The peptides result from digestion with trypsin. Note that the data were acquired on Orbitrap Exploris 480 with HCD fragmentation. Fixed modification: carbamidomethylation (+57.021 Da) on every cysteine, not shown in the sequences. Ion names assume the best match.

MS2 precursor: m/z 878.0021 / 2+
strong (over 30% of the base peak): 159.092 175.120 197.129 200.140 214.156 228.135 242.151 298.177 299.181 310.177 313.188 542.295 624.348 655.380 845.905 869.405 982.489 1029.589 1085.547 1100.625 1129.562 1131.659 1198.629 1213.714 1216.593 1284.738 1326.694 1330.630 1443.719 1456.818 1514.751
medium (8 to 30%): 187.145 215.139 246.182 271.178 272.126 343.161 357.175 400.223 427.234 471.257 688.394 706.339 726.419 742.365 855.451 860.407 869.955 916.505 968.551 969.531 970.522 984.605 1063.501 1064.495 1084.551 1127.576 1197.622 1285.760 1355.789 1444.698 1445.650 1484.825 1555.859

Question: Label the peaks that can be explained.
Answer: 200.140 (b2); 246.182 (y2); 271.178 (b3); 272.126 (int. AEA); 343.161 (int. AEAA); 400.223 (b4); 471.257 (b5); 542.295 (b6); 655.380 (b7); 688.394 (y6); 726.419 (b8); 916.505 (y8); 968.551 (b10); 1029.589 (y9); 1100.625 (y10); 1213.714 (y11); 1284.738 (y12); 1355.789 (y13); 1484.825 (y14); 1555.859 (y15)

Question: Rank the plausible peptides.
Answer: AKAEAAIALEVAEEIVK
Match probability: 99%

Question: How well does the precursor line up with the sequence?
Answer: A theoretical m/z of 877.9986 puts the error at +4.0 ppm.

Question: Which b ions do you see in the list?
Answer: b2, b3, b4, b5, b6, b7, b8 and b10.